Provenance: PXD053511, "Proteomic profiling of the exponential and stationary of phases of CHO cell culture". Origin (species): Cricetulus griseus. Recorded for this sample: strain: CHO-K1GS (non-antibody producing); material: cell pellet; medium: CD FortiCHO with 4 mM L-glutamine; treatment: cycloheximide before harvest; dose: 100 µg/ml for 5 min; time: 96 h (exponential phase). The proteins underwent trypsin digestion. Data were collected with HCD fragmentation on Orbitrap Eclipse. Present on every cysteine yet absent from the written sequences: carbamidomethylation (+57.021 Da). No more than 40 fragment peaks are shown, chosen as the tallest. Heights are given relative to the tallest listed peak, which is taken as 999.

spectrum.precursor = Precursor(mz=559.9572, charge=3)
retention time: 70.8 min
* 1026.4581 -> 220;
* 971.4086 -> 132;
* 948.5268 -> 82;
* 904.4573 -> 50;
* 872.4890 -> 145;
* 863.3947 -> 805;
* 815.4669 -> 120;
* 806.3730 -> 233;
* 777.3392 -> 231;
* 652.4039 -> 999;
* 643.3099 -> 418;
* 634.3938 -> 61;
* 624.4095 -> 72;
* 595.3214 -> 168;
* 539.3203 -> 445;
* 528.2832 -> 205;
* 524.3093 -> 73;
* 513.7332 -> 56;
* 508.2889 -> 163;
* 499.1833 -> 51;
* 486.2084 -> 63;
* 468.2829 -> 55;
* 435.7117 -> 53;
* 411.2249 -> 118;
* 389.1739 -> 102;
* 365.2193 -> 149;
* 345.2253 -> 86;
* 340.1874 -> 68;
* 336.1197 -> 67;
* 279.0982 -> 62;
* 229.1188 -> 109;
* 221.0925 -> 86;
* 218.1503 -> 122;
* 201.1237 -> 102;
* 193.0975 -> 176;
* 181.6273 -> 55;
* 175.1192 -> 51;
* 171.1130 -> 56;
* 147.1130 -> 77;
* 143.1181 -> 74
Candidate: KPLEALYGYDYFAK
Reliability: 99%
Formula: C82H116N16O22 | Monoisotopic mass: 1676.8450 Da | Share of listed intensity explained: 77% | Cleavages seen: 10 of 13 | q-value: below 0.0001 | From protein: Biphenyl hydrolase like (Bphl, G3IEG5) | Organism: Cricetulus griseus | Observed mass: 1676.850 Da
Fragment annotation:
mz,ion
147.1130,y1
218.1503,y2
365.2193,y3
528.2832,y4
643.3099,y5
806.3730,y6
863.3947,y7
1026.4581,y8
513.7332,y8^2+
468.2829,b4
539.3203,b5
652.4039,b6
815.4669,b7
872.4890,b8
201.1237,y2-17
634.3938,b6-18
624.4095,a6
193.0975,int. YG-28
221.0925,int. YG
279.0982,int. YD
336.1197,int. GYD
340.1874,int. PLE
411.2249,int. PLEA
499.1833,int. YGYD
524.3093,int. PLEAL